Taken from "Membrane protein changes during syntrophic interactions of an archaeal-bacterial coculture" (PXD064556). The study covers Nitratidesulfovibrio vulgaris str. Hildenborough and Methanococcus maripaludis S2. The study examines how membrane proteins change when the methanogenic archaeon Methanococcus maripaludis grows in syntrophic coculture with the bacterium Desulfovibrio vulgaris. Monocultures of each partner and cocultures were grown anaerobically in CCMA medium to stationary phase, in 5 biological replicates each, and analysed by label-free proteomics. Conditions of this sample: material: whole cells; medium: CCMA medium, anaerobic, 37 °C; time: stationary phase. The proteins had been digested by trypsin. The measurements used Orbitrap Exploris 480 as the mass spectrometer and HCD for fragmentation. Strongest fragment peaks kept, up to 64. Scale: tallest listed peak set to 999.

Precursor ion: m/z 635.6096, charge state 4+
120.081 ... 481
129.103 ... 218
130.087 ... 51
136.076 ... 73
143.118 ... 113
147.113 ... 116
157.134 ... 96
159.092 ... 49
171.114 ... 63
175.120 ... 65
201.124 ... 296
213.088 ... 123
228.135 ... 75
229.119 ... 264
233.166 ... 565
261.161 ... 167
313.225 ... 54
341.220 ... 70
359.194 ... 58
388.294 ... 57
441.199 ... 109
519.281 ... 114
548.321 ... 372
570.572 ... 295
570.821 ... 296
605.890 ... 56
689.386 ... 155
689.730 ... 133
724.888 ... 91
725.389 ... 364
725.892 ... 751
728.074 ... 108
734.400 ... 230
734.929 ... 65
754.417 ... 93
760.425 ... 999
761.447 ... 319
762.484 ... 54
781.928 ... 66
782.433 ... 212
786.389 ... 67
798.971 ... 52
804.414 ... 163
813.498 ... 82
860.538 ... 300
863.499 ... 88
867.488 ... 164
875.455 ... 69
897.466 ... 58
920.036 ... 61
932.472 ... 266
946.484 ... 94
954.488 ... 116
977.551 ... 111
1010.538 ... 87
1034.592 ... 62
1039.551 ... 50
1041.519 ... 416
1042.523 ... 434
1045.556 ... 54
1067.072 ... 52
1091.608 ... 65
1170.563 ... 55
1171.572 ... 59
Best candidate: FLPDIDLEKEEIPREVLDKIK
Probability: 0.99
Chemical formula: C116H191N27O36
Calculated mass: 2538.3945 Da
Mass error: +5.8 ppm
Protein match: CDC48 cell division cycle protein family member (MMP0176, Q6M0U2)
Position in protein: 456-476
Stretches of unproven order: F1-L2, E10-D18, K19-I20
Identified fragments: immonium F at 120.081, y1-18 at 129.103, y1-17 at 130.087, y1 at 147.113, a2 at 233.166, b2 at 261.161, y3 at 388.294, int(PDID) at 441.199, y19^4+ at 570.572, y19^4+ isotope at 570.821, y17^3+ at 689.730, y18^3+ at 728.074, y12^2+ at 734.929, y19^3+ at 760.425, y13^2+ at 798.971, y14^2+ at 863.499, y15^2+ at 920.036, y16^2+ at 977.551, b17-17^2+ at 1010.538, y18^2+ at 1091.608